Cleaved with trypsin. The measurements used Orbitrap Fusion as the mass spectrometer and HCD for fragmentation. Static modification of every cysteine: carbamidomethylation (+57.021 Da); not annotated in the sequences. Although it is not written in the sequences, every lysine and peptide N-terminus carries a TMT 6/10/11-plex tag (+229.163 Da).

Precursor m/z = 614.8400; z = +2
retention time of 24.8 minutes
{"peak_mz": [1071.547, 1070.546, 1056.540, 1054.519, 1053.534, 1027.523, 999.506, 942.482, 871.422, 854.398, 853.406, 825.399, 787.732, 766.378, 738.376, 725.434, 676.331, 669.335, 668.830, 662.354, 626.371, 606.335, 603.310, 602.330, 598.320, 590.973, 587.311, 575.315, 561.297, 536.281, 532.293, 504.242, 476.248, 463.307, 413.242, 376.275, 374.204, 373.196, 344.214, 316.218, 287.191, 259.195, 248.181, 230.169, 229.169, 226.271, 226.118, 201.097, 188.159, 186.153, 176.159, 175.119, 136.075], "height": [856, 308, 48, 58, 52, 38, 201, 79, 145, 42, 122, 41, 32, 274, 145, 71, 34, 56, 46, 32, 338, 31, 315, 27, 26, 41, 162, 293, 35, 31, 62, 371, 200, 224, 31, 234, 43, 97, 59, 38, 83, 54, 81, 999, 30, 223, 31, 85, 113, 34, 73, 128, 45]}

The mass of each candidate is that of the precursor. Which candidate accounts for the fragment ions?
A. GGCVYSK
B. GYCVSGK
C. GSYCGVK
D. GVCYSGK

It's A: GGCVYSK. Looking at matched b and y ions, we get 11 for A, 4 for B, 4 for C and 4 for D.

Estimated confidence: 99%
Fragment ions:
* 136.075 = immonium Y
* 230.169 = tag ion
* 259.195 = a1
* 287.191 = b1
* 316.218 = a2
* 344.214 = b2
* 376.275 = y1
* 463.307 = y2
* 476.248 = a3
* 504.242 = b3
* 575.315 = a4
* 603.310 = b4
* 626.371 = y3
* 725.434 = y4
* 738.376 = a5
* 766.378 = b5
* 853.406 = b6
* 942.482 = y6